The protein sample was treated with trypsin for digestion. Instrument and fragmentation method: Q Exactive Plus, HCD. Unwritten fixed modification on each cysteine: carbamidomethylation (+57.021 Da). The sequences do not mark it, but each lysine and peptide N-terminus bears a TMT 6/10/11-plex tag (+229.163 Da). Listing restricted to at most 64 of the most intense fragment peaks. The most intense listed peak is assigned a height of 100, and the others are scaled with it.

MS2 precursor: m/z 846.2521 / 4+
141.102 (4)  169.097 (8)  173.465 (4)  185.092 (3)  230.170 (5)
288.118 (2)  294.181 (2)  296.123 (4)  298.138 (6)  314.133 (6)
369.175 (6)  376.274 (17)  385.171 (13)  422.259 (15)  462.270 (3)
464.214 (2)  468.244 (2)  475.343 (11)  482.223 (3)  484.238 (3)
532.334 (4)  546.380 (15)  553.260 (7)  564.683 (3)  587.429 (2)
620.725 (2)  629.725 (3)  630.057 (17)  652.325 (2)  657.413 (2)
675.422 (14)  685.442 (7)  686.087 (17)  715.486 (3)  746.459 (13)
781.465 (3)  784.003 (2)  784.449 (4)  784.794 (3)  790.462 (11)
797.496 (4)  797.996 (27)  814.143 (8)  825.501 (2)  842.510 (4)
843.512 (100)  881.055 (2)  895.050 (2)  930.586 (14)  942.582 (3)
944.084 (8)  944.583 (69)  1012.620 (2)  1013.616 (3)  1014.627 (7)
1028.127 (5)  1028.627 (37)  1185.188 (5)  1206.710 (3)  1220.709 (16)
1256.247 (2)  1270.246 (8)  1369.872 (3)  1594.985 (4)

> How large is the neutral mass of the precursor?
A neutral mass of 3380.979 Da follows from (m/z − 1.00728) × 4.

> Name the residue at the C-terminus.
Lysine, K.

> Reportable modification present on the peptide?
Modifications to report: none.

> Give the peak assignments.
y6 at 843.512, b11++ at 944.583, b13++ at 1028.627, b8++ at 797.996, b11+++ at 630.057, y1 at 376.274, b13+++ at 686.087, b17++ at 1220.709, y3 at 546.380, y6++ at 422.259, y4 at 675.422, y5 at 746.459, int APSE at 385.171, y2 at 475.343, b16+++ at 790.462, int PA at 169.097, b18++ at 1270.246, b17+++ at 814.143, int PAPSEA at 553.260, b6++ at 685.442, int PAE at 298.138, int PSE at 314.133, int PAEA at 369.175, b16++ at 1185.188, whole tag at 230.170, b8 at 1594.985, int PA-CO at 141.102, b8+++ at 532.334, int PSE-H2O at 296.123, int PAPSE at 482.223, int PS at 185.092, b2 at 715.486, b6 at 1369.872, b9+++ at 564.683, y7 at 942.582, int PSEAV at 484.238, y8 at 1013.616, int PPVPA at 462.270, int PAEAV at 468.244, b5 at 1012.620, b10++ at 895.050, int SEA at 288.118, b1 at 587.429, y6-H2O at 825.501, int PPV at 294.181, y4-H2O at 657.413

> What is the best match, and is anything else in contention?
KQPAEKPQPPVPAPSEAVPAEAVK [99%]